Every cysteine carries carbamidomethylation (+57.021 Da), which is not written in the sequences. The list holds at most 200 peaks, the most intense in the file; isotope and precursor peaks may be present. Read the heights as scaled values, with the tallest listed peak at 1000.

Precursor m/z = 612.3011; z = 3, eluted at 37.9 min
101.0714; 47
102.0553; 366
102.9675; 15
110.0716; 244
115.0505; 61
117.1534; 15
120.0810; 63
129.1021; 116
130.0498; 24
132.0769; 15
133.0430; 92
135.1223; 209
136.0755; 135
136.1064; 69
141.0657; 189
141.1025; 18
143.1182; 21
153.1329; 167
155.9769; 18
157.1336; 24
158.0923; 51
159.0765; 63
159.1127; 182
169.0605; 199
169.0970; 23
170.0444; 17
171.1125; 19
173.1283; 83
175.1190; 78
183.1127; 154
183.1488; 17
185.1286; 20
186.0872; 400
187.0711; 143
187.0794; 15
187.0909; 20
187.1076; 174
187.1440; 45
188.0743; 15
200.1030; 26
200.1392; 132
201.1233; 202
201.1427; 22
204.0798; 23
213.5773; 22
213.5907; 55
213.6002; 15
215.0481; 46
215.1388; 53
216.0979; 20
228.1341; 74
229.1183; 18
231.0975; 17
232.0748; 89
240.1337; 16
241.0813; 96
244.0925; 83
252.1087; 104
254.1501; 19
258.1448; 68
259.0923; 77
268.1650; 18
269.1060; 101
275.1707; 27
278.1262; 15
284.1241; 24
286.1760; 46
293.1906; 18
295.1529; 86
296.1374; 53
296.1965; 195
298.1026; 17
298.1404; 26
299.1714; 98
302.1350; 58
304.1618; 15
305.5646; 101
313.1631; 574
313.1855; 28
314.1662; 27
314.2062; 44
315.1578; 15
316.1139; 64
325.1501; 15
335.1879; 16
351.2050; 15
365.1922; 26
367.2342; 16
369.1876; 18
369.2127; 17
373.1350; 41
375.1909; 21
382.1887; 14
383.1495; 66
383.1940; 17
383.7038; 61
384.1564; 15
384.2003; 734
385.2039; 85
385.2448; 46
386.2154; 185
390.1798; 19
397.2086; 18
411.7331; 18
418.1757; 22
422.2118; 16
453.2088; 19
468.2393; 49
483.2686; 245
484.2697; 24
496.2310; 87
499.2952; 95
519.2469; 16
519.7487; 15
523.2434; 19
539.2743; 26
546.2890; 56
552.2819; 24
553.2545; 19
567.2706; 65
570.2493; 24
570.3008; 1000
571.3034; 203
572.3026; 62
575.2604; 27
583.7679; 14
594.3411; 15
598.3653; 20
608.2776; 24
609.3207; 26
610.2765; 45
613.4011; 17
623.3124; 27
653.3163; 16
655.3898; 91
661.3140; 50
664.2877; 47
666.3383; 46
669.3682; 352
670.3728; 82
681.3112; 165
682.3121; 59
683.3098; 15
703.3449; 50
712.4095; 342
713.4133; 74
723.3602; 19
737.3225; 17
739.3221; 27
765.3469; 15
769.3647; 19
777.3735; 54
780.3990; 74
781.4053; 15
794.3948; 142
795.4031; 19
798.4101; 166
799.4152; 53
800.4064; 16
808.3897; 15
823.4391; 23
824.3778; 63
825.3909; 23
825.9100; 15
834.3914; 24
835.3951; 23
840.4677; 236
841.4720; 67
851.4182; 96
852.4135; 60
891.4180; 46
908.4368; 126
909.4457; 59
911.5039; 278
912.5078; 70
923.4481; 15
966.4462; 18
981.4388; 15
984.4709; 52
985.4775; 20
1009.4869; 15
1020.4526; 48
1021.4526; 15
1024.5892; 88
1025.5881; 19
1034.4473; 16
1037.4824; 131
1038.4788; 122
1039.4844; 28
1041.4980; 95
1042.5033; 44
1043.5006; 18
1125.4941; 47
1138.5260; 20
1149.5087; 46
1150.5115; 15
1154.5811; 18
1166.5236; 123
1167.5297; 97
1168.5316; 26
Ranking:
1) ANLMHNLGGEEVSVACK(+6), 99%
Calculated monoisotopic mass: 1833.8809 Da
Share of listed intensity explained: 68%
Cleavages seen: 15 of 16
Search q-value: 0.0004
Species: Mus musculus
Precursor neutral mass: 1833.881 Da
Order taken from the database: A1-N2
Assigned peaks: imm E (102.0553); imm H (110.0716); int GG (115.0505); imm C(cam) (133.0430); y1-H2O (135.1223); y1-NH3 (136.1064); int LG-CO (143.1182); y1 (153.1329); a2 (158.0923); int GE-CO (159.0765); int VS-CO (159.1127); b2-NH3 (169.0605); int VS-H2O (169.0970); int LG (171.1125); b2 (186.0872); int GE (187.0711); b2 M+1 (187.0909); int VS (187.1076); int NL-CO (200.1392); int EV-CO (201.1233); int NL-CO M+1 (201.1427); int AC-CO (204.0798); int NL (228.1341); int EV (229.1183); int EE-CO (231.0975); int AC (232.0748); int SVA-H2O (240.1337); int EE-H2O (241.0813); int GGE (244.0925); int HN (252.1087); int SVA (258.1448); int EE (259.0923); int VSV-H2O (268.1650); int MH (269.1060); int VSV (286.1760); y2-H2O (295.1529); y2-NH3 (296.1374); int GEE-H2O (298.1026); b3 (299.1714); y2 (313.1631); y2 M+1 (314.1662); int GEE (316.1139); y6^2+ (335.1879); int HNL (365.1922); int GGEE (373.1350); int LMH (382.1887); int MHN (383.1495); int MHN M+1 (384.1564); y3 (384.2003); y3 M+1 (385.2039); int SVAC (418.1757); int HNLG (422.2118); y4 (483.2686); y4 M+1 (484.2697); int NLMH (496.2310); b10^2+ (519.2469); b10^2+ M+1 (519.7487); a5 (539.2743); b5 (567.2706); y5 (570.3008); y5 M+1 (571.3034); y5 M+2 (572.3026); b11^2+ (583.7679); a6 (653.3163); b6-NH3 (664.2877); y6 (669.3682); y6 M+1 (670.3728); b6 (681.3112); b6 M+1 (682.3121); b6 M+2 (683.3098); y13^2+ (703.3449); b7-NH3 (777.3735); y7-H2O (780.3990); y7-H2O M+1 (781.4053); b7 (794.3948); b7 M+1 (795.4031); y7 (798.4101); y7 M+1 (799.4152); b8-NH3 (834.3914); b8-NH3 M+1 (835.3951); b8 (851.4182); b9-NH3 (891.4180); b9 (908.4368); b9 M+1 (909.4457); y9 (984.4709); y9 M+1 (985.4775); a10 (1009.4869); b10-NH3 (1020.4526); b10-NH3 M+1 (1021.4526); b10 (1037.4824); b10 M+1 (1038.4788); b10 M+2 (1039.4844); y10 (1041.4980); y10 M+1 (1042.5033); y10 M+2 (1043.5006); a11 (1138.5260); b11-NH3 (1149.5087); b11-NH3 M+1 (1150.5115); y11 (1154.5811); b11 (1166.5236); b11 M+1 (1167.5297); b11 M+2 (1168.5316)

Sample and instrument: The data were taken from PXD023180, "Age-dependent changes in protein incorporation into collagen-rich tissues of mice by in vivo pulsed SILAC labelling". Organism: Mus musculus. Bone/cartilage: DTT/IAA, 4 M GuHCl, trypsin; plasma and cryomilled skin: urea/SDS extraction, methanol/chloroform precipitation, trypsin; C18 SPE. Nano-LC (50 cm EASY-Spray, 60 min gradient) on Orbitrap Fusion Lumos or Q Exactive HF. Sample details: treatment: pulsed SILAC heavy lysine diet. Protease: trypsin. Dissociation method: HCD.